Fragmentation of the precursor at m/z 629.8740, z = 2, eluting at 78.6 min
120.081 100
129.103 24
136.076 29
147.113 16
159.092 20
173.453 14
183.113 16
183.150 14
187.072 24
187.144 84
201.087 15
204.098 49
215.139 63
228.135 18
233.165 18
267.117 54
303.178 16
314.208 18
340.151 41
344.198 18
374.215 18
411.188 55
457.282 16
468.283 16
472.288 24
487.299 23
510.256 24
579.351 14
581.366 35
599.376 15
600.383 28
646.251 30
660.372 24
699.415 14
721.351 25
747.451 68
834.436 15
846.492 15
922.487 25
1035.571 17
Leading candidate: TLVATLPVFLNA
Confidence: 0.80
Measured neutral mass: 1257.733 Da
Peak identities:
m/z 204.10: y2 +NA
m/z 660.37: y6
m/z 215.14: b2 +TL
m/z 314.21: b3 +V
m/z 599.38: b6 +ATL
m/z 187.07: y2-NH3
m/z 468.28: b5-H2O
m/z 581.37: b6-H2O
m/z 187.14: a2
m/z 344.20: int. PVF
m/z 457.28: int. LPVF
m/z 120.08: immonium F

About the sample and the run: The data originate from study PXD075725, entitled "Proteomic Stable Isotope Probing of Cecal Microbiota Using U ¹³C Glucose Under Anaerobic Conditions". Proteomic stable isotope probing was used to identify active members of mouse cecal microbiota that assimilate carbon from glucose. Cecal microbiota were incubated anaerobically in deoxygenated M9 medium with 100% U-13C glucose, and proteins were analysed by metaproteomics to measure 13C incorporation. Experimental condition: organism: mouse cecal microbiota; treatment: 100% U-13C glucose labelling; medium: deoxygenated M9 medium with 0.3 g/L sodium thioglycolate; setting: anaerobic incubation. Proteins were cut into peptides with trypsin. The fragmentation method was HCD, and the measurements were made on Orbitrap Fusion Lumos.